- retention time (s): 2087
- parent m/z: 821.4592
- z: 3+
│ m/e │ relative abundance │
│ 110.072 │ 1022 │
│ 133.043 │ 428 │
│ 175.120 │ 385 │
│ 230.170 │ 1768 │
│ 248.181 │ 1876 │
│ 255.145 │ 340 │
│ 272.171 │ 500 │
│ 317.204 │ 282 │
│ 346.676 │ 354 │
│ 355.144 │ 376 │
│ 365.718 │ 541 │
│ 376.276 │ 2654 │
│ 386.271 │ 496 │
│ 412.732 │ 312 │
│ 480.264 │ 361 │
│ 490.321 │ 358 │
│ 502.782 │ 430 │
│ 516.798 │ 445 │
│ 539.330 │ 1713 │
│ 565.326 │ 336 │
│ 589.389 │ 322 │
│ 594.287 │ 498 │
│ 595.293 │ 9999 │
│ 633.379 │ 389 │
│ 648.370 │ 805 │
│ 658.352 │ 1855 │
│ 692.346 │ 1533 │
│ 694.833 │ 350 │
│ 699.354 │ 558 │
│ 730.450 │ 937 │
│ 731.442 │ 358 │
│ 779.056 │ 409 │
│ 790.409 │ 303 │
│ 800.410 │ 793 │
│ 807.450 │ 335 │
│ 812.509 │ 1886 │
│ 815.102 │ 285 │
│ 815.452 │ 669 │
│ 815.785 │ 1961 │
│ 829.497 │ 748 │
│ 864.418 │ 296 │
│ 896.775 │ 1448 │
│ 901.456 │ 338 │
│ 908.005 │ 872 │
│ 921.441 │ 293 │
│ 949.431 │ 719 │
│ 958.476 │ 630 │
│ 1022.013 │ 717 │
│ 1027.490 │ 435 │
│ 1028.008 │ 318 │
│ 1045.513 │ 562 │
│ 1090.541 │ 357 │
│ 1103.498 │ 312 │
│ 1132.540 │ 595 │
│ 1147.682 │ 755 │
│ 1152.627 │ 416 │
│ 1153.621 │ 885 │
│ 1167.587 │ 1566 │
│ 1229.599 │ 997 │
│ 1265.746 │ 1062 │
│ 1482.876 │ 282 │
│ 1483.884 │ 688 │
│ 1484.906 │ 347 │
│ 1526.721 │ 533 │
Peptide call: [TMT6plex]-RFDAERPVDC[Carbamidomethyl]SVIVVNK[TMT6plex] [fairly confident, 90%]
Elemental formula: C102[13C]8H182N28[15N]2O31S
Calculated monoisotopic mass: 2461.3517 Da
Precursor mass error: +1.6 ppm
Explained intensity: 24%
Backbone bonds with an ion: 7 of 16
From protein: Nuclear receptor coactivator 5 (Ncoa5, A0A8I6AHM9)
Location: 198-214
Taxon: Rattus norvegicus
Order not fixed by the main ion series: F2-D3, A4-R6, P7-D9, C10-V14
Peaks accounted for: y1 376.276, p-NH3+++ 815.785, b9++ 658.352, cleaved tag 230.170, y14++ 908.005, b3 648.370, y8 1147.682, p-H2O+++ 815.452, b1 386.271, b6++ 502.782, imm(C(cam)) 133.043, y2 490.321, y3 589.389

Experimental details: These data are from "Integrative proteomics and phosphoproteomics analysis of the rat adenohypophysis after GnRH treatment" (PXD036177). The biological source of the sample is Rattus norvegicus. Sample details: material: adenohypophysis; multiplexed conditions: negative control and GnRH (gonadorelin) treated. The digest was prepared with trypsin. Instrument: Q Exactive HF (fragmentation by HCD).